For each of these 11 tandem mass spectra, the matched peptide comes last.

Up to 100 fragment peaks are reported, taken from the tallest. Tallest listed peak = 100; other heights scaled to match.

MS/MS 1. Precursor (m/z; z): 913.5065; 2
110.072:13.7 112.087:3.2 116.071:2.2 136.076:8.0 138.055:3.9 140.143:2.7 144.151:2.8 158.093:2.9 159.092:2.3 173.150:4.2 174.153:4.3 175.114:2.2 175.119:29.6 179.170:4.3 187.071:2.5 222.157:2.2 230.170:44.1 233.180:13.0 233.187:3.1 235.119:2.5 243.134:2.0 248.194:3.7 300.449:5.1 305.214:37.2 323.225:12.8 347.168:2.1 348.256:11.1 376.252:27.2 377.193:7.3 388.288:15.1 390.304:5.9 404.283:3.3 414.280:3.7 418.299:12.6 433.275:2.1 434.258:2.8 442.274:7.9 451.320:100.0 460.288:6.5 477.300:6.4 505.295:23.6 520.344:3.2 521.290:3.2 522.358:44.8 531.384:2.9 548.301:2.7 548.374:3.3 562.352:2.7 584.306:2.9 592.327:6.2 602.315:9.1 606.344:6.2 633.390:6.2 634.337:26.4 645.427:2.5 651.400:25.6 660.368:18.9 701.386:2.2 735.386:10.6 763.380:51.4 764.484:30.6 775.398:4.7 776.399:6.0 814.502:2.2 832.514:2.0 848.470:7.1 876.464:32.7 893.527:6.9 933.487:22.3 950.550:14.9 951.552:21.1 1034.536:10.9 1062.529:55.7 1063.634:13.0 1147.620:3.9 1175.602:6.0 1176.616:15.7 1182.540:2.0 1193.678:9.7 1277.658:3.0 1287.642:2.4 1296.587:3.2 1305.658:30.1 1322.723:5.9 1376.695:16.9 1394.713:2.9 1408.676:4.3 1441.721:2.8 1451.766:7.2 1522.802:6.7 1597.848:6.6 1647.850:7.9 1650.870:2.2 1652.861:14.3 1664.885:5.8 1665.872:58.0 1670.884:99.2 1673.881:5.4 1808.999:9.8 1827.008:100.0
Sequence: [TMTpro]-AEEELGELEAK[TMTpro]
Chance of being right: 99%
Modified residues: a TMTpro tag on the N-terminus and a TMTpro tag on K11
Elemental formula: C67[13C]14H134N14[15N]4O28
Bond coverage: 10 of 10
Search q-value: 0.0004
Species: Homo sapiens
Observed mass: 1824.998 Da
Fragment assignments: y1 451.32, b7 1062.53, b4 763.38, y2 522.36, intact tag 305.21, b5 876.46, y4 764.48, b1 376.25, b3 634.34, y3 651.40, b2 505.30, b6 933.49, y6 950.55, y7 1063.63, a1 348.26, a7 1034.54, a4 735.39, a5 848.47, y5 893.53, a2 477.30, a3 606.34, y3-H2O 633.39, b8 1175.60, a8 1147.62

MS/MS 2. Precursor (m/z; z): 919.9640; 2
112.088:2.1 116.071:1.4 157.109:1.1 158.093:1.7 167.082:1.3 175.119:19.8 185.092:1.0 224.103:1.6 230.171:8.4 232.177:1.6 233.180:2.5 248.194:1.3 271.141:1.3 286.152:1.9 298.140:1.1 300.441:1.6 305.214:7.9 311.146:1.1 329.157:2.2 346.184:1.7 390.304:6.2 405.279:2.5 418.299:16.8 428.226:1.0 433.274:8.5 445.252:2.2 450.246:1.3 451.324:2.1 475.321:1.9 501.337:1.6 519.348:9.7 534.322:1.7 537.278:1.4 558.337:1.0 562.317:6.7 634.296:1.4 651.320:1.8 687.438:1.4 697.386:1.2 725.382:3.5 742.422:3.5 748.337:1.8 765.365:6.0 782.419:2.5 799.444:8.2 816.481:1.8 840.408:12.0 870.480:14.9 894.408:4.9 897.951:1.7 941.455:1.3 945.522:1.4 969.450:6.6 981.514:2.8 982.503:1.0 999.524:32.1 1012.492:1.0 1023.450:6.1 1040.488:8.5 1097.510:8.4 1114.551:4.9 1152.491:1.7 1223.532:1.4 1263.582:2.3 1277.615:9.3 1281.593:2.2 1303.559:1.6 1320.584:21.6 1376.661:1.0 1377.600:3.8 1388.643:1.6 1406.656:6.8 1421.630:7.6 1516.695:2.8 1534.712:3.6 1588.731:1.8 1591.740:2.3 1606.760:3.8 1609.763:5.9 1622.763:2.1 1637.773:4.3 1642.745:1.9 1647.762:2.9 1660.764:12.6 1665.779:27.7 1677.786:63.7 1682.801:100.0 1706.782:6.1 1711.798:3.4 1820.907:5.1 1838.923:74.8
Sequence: [TMTpro]-LTPAEEENNSFQR
Chance of being right: 99%
Modified residues: a TMTpro tag on the N-terminus
Elemental formula: C72[13C]7H124N20[15N]2O28
Bond coverage: 11 of 12
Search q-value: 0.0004
Species: Homo sapiens
Observed mass: 1837.913 Da
Fragment assignments: p 1838.92, y11 1320.58, y1 175.12, b1 418.30, b2 519.35, intact tag 305.21, y12 1421.63, a1 390.30, y8 1023.45, y6 765.37, y7 894.41, immonium R-NH3 112.09, y2-NH3 286.15, y5 651.32, y6-NH3 748.34, b5 816.48, y1-NH3 158.09, y9 1152.49, b2-H2O 501.34, y11-NH3 1303.56, y5-NH3 634.30, y10 1223.53, y4 537.28, b4 687.44, b6 945.52, y3 450.25, y1-H2O 157.11

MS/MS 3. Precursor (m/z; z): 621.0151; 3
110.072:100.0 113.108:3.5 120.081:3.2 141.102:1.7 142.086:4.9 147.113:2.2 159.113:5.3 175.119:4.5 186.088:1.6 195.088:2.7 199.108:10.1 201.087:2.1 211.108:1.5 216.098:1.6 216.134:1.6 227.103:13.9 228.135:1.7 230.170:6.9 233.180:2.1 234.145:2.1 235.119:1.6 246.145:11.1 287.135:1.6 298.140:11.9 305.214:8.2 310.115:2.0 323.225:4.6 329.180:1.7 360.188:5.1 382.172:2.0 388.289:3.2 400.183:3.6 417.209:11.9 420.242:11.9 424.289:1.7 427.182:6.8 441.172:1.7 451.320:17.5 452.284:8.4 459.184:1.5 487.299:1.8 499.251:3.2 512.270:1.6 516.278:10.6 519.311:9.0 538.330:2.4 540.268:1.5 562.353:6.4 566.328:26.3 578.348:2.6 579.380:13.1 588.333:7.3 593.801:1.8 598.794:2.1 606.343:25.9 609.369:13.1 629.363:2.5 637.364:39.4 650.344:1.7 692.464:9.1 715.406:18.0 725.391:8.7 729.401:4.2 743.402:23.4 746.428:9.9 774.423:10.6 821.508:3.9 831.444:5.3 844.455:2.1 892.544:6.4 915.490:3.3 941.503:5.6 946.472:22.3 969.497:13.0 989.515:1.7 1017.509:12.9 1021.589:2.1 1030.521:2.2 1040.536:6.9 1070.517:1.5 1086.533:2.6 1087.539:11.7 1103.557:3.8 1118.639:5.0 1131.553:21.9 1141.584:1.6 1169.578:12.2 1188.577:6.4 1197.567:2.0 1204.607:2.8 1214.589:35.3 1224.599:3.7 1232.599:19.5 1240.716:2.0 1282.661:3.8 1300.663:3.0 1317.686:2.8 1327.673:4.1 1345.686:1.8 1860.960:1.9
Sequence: [TMTpro]-DVSHPEAELQK[TMTpro]
Chance of being right: 99%
Modified residues: a TMTpro tag on the N-terminus and a TMTpro tag on K11
Elemental formula: C69[13C]14H135N17[15N]4O26
Bond coverage: 10 of 10
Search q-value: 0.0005
Species: Homo sapiens
Observed mass: 1860.023 Da
Fragment assignments: immonium H 110.07, b3 606.34, b4 743.40, a4 715.41, y1 451.32, y2 579.38, b6 969.50, b8 1169.58, b1 420.24, int(PEA) 298.14, y3 692.46, b2 519.31, b4-H2O 725.39, intact tag 305.21, b3-H2O 588.33, b7 1040.54, int(PEAE) 427.18, y5 892.54, y2-NH3 562.35, a6 941.50, y7 1118.64, y4 821.51, b9 1282.66, a3 578.35, y6 1021.59, a8 1141.58, int(PEAEL) 540.27

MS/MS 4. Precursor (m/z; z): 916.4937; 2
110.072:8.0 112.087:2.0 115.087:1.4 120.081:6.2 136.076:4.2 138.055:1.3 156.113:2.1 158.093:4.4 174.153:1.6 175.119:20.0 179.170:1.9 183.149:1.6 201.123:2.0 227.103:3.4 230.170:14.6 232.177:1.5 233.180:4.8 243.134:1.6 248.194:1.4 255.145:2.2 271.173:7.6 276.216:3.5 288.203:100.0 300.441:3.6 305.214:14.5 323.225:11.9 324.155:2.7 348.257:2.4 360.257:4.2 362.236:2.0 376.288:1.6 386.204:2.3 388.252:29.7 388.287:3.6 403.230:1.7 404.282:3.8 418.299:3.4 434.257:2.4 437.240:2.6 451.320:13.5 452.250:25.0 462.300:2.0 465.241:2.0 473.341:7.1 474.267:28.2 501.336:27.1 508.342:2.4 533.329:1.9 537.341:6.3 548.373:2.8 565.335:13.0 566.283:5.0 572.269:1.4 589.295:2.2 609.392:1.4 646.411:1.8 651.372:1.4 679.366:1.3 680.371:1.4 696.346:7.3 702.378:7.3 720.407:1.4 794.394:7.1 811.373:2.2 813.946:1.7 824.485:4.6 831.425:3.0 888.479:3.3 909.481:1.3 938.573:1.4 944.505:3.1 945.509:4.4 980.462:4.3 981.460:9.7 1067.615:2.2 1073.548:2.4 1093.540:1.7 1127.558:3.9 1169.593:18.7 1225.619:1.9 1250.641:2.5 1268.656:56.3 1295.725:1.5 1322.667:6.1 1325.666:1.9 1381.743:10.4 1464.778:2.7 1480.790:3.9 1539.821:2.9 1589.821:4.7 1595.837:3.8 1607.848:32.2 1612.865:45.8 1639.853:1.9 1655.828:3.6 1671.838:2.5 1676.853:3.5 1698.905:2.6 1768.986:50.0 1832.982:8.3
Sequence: [TMTpro]-M[Oxidation]LPPEIELDADLR
Chance of being right: 99%
Modified residues: a TMTpro tag on the N-terminus and oxidation on M1
Elemental formula: C74[13C]7H135N17[15N]2O26S
Bond coverage: 11 of 12
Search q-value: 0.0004
Species: Homo sapiens
Observed mass: 1830.973 Da
Fragment assignments: y2 288.20, y4 474.27, b2-CH4SO 501.34, b1 452.25, y1 175.12, intact tag 305.21, b2 565.34, y2-NH3 271.17, y6 702.38, a2 537.34, int(PPEIE) 566.28, b5-CH4SO 824.49, y1-NH3 158.09, b11-CH4SO 1480.79, b5 888.48, y8 944.51, y7 831.43, int(PPE) 324.16, int(LPPE) 437.24, y9 1073.55, y3-NH3 386.20, y5 589.30, immonium R-NH3 112.09, b12-H2O 1639.85, y3 403.23, y5-NH3 572.27, int(PPEIEL) 679.37

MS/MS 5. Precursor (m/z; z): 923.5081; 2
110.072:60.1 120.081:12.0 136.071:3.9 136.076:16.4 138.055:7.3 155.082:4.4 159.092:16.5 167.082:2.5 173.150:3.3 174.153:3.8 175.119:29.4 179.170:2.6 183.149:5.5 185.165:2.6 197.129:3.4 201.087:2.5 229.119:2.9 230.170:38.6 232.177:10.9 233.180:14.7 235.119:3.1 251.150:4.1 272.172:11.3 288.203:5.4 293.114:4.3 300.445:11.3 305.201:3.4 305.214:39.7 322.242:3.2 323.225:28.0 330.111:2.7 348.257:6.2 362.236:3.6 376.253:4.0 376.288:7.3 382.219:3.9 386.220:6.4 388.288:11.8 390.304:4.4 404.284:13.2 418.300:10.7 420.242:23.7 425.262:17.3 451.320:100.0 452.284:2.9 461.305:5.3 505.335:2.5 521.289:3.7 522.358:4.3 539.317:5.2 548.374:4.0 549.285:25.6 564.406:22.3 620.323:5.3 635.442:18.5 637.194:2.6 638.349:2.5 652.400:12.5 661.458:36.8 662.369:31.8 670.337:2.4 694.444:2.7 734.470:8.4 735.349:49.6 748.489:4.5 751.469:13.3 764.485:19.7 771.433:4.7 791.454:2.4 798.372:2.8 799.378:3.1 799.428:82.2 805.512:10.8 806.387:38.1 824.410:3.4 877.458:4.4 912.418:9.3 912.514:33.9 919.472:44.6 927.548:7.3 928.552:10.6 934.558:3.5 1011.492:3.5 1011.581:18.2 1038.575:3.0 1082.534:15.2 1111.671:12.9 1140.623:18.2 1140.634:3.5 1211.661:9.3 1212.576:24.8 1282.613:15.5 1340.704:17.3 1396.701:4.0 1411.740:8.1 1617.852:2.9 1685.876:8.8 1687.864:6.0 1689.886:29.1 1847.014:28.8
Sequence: [TMTpro]-DEADALYEALK[TMTpro]
Chance of being right: 99%
Modified residues: a TMTpro tag on the N-terminus and a TMTpro tag on K11
Elemental formula: C70[13C]14H134N14[15N]4O27
Bond coverage: 10 of 10
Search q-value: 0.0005
Species: Homo sapiens
Observed mass: 1845.002 Da
Fragment assignments: y1 451.32, b4 735.35, b6 919.47, intact tag 305.21, b5 806.39, b2 549.29, b1 420.24, y2 564.41, y4 764.49, y3 635.44, immonium Y 136.08, b9 1282.61, b7 1082.53, y7 1111.67, y5 927.55, b3 620.32, a2 521.29

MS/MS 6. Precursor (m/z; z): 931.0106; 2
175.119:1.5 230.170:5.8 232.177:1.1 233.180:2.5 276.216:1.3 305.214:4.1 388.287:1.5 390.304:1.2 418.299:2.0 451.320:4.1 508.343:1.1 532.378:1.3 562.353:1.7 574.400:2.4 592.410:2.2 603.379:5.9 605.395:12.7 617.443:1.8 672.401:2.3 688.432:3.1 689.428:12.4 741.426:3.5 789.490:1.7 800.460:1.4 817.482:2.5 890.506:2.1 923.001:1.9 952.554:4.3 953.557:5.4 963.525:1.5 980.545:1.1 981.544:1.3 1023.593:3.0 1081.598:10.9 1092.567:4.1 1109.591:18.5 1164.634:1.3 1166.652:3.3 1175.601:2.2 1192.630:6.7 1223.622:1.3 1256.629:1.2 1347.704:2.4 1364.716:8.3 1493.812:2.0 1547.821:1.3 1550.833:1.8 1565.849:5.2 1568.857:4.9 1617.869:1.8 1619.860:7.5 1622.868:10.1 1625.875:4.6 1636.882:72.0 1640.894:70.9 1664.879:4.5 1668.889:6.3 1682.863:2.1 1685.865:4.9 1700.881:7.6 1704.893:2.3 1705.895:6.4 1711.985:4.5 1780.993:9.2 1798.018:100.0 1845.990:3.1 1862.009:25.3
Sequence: [TMTpro]-IRDQYEM[Oxidation]PGK[TMTpro]
Chance of being right: 90%
Modified residues: a TMTpro tag on the N-terminus, oxidation on M7 and a TMTpro tag on K10
Elemental formula: C69[13C]14H135N17[15N]4O24S
Bond coverage: 9 of 9
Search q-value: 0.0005
Species: Homo sapiens
Observed mass: 1860.007 Da
Fragment assignments: b6 1109.59, y3 605.40, b3 689.43, a6 1081.60, b7-CH4SO 1192.63, a5 952.55, intact tag 305.21, y1 451.32, b6-NH3 1092.57, y4-CH4SO 688.43, b4 817.48, b2 574.40, b3-NH3 672.40, b1 418.30, a4 789.49, b5-NH3 963.53, b4-NH3 800.46, b5 13C 981.54, y8-CH4SO 1223.62, a1 390.30, b7 1256.63, y2 508.34, b5 980.55

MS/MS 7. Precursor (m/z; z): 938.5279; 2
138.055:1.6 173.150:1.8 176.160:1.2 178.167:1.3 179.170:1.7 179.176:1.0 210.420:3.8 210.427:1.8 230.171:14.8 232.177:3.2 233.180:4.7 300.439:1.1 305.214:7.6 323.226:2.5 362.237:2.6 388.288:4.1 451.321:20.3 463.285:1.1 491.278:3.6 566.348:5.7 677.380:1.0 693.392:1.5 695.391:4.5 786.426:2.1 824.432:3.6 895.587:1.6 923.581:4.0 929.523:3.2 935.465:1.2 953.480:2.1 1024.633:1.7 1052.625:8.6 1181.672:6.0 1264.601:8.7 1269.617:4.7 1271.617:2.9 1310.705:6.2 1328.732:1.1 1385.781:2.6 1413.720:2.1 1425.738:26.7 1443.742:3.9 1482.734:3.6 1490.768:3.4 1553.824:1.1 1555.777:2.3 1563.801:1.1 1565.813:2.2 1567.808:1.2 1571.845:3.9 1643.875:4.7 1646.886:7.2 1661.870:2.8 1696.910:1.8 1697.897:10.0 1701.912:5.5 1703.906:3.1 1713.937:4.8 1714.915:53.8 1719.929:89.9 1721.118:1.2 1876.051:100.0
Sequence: [TMTpro]-GEK[TMTpro]EEEDK[TMTpro]
Chance of being right: 99%
Modified residues: a TMTpro tag on the N-terminus, a TMTpro tag on K3 and a TMTpro tag on K8
Elemental formula: C62[13C]21H137N13[15N]6O28
Bond coverage: 7 of 7
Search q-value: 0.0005
Observed mass: 1875.041 Da
Fragment assignments: p 1876.05, b7 1425.74, y1 451.32, b4 1052.63, intact tag 305.21, b6 1310.71, b5 1181.67, y2 566.35, y3 695.39, b3 923.58, y4 824.43, b2 491.28, p-H2O++ 929.52, b1 362.24, y6 1385.78, y5 953.48, a4 1024.63, a3 895.59, y6++ 693.39, y5-H2O 935.47, a2 463.29, y3-H2O 677.38

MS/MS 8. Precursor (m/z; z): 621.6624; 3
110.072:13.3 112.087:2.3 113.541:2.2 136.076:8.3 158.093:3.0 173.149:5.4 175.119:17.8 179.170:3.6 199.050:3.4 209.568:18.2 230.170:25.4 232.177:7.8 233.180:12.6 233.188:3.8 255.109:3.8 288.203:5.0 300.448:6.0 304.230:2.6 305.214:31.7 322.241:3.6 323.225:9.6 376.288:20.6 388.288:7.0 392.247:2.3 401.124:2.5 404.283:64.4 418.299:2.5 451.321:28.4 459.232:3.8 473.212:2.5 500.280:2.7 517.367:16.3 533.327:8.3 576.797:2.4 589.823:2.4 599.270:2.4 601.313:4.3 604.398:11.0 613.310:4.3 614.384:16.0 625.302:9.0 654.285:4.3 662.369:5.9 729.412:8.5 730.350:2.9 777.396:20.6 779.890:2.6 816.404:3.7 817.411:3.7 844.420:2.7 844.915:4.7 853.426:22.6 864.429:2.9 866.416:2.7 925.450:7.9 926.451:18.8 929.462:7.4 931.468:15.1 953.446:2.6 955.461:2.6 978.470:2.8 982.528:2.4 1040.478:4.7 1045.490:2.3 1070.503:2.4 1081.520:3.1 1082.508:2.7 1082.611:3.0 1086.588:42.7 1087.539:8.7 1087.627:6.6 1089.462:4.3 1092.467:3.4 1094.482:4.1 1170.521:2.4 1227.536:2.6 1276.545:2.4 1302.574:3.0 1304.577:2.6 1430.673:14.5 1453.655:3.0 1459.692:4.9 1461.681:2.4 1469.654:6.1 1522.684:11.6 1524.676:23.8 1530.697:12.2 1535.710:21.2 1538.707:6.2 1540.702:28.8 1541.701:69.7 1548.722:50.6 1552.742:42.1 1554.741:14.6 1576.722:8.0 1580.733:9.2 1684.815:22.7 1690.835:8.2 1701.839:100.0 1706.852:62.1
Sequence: [TMTpro]-VEEDSNRDYK[TMTpro]
Chance of being right: 99%
Modified residues: a TMTpro tag on the N-terminus and a TMTpro tag on K10
Elemental formula: C67[13C]14H129N17[15N]4O28
Bond coverage: 9 of 9
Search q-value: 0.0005
Species: Homo sapiens
Observed mass: 1861.965 Da
Fragment assignments: b1 404.28, y6 1086.59, intact tag 305.21, y1 451.32, a1 376.29, b4 777.40, y2 614.38, b8++ 625.30, y3 729.41, immonium Y 136.08, b2 533.33, b3 662.37, y9 1459.69, y7++ 601.31, y9++ 730.35, b5 864.43, b6 978.47, y5++ 500.28, int(DSNR) 473.21, y5-NH3 982.53, immonium R-NH3 112.09

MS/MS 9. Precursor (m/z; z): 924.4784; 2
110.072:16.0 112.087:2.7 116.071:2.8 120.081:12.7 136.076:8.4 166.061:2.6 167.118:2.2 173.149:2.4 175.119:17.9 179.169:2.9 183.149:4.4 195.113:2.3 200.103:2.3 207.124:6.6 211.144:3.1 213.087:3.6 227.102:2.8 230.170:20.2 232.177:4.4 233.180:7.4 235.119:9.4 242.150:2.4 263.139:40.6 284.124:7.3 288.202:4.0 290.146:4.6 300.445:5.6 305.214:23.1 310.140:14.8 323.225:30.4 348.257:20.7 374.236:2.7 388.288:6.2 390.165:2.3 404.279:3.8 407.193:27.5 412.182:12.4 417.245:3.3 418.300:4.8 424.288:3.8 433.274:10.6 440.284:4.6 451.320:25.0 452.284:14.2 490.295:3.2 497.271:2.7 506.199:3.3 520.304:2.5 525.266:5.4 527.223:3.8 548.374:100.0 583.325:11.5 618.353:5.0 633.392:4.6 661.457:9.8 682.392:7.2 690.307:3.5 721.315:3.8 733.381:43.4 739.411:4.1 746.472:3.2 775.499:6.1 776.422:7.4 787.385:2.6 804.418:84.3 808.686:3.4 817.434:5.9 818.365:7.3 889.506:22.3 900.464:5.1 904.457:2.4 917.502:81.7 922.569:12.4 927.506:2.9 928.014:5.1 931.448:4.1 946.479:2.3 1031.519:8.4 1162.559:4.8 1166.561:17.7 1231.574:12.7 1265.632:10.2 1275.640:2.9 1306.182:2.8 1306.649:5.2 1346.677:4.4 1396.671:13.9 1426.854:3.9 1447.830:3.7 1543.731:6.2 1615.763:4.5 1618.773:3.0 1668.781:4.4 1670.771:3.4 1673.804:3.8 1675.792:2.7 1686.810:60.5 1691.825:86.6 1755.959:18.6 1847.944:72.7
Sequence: [TMTpro]-FMVGYEMLAQAQR
Chance of being right: 90%
Modified residues: a TMTpro tag on the N-terminus
Elemental formula: C76[13C]7H131N19[15N]2O22S2
Bond coverage: 10 of 12
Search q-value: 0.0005
Species: Homo sapiens
Observed mass: 1846.942 Da
Fragment assignments: p 1847.94, intact tag 305.21, y1 175.12, y10 1166.56, b1 452.28, y12 1396.67, immonium F 120.08, b2 583.33, y11 1265.63, b6 1031.52, immonium Y 136.08, b3 682.39, y7 817.43, b7 1162.56, b9 1346.68, b4 739.41, a1 424.29, b8 1275.64, immonium R-NH3 112.09, y8 946.48

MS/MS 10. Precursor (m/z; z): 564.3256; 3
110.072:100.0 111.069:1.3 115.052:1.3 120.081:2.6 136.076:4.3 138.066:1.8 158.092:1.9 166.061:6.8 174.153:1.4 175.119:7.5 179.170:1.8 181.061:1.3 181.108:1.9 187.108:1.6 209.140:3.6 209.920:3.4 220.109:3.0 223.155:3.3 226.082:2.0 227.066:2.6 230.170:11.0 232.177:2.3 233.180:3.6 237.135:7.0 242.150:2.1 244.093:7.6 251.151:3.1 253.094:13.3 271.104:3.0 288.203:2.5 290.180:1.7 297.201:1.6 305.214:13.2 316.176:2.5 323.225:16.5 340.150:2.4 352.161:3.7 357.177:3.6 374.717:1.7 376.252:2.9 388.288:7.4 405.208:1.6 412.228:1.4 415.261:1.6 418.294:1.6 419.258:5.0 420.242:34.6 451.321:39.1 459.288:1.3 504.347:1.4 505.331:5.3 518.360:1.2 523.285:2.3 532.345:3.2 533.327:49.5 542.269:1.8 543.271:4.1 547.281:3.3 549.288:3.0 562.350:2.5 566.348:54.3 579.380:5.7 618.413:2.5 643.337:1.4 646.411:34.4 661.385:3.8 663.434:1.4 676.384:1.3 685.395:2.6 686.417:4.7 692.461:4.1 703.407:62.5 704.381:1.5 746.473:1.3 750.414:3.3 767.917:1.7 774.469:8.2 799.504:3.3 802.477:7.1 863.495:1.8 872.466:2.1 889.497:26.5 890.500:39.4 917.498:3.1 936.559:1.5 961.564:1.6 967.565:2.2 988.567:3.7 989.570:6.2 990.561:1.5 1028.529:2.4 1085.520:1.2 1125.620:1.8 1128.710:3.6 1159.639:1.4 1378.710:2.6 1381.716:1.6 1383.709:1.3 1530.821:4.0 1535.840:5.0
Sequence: [TMTpro]-DILQDVHDK[TMTpro]
Chance of being right: 99%
Modified residues: a TMTpro tag on the N-terminus and a TMTpro tag on K9
Elemental formula: C62[13C]14H125N15[15N]4O23
Bond coverage: 8 of 8
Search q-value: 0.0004
Species: Homo sapiens
Observed mass: 1689.955 Da
Fragment assignments: immonium H 110.07, y3 703.41, y2 566.35, b2 533.33, y1 451.32, b1 420.24, b3 646.41, b5 889.50, int(HD) 253.09, intact tag 305.21, b4 774.47, int(QD) 244.09, y4 802.48, int(VH) 237.14, a2 505.33, b6 988.57, int(DVH) 352.16, int(LQD) 357.18, int(VH-CO) 209.14, y5 917.50, y3-H2O 685.40, a3 618.41, y6-NH3 1028.53, y6++ 523.29, int(LQ) 242.15, b5-NH3 872.47, b7 1125.62, a4 746.47

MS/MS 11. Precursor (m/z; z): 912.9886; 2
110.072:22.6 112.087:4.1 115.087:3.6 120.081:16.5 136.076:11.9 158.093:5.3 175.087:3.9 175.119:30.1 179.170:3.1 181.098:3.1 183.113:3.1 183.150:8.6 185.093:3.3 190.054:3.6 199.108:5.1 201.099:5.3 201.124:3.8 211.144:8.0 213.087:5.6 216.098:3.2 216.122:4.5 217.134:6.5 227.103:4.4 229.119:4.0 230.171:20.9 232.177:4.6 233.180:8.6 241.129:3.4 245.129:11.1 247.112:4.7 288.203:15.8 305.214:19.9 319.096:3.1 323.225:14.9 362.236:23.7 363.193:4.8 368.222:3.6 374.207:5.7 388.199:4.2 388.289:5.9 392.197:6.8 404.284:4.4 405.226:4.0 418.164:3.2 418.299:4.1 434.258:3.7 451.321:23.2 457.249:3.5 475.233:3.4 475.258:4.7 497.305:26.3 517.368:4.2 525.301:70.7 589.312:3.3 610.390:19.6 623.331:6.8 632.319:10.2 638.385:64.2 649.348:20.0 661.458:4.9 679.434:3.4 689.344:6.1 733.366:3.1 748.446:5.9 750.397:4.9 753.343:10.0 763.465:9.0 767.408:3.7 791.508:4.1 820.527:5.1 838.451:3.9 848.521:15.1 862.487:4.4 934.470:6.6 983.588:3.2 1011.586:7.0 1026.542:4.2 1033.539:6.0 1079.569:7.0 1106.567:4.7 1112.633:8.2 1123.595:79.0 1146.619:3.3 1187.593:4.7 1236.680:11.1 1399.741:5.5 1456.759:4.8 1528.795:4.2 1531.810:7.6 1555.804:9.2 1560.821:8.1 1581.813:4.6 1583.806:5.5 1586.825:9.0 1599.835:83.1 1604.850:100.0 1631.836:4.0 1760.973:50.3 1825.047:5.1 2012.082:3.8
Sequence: [TMTpro]-GYIPIYTPFFM[Oxidation]R
Chance of being right: 99%
Modified residues: a TMTpro tag on the N-terminus and oxidation on M11
Elemental formula: C83[13C]7H130N16[15N]2O20S
Bond coverage: 7 of 11
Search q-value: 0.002
Species: Homo sapiens
Observed mass: 1823.963 Da
Fragment assignments: y9-CH4SO 1123.60, b2 525.30, b3 638.39, y1 175.12, a2 497.31, b1 362.24, y5-CH4SO 649.35, intact tag 305.21, a3 610.39, immonium F 120.08, b5 848.52, immonium Y 136.08, y10-CH4SO 1236.68, b7 1112.63, b6 1011.59, int(PFF) 392.20, int(YIP) 374.21, y11-CH4SO 1399.74, y1-NH3 158.09, a5 820.53, y6-CH4SO 750.40, int(PIYT) 475.26, y9 1187.59, y8-CH4SO 1026.54, immonium R-NH3 112.09, y3-CH4SO 405.23, a6 983.59

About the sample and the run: The sample was prepared from Homo sapiens. The proteins underwent trypsin digestion. What were the spectra measured on? Q Exactive HF-X. The peak lists were processed by MaxQuant, which moves fragments of known charge to their 1+ m/z.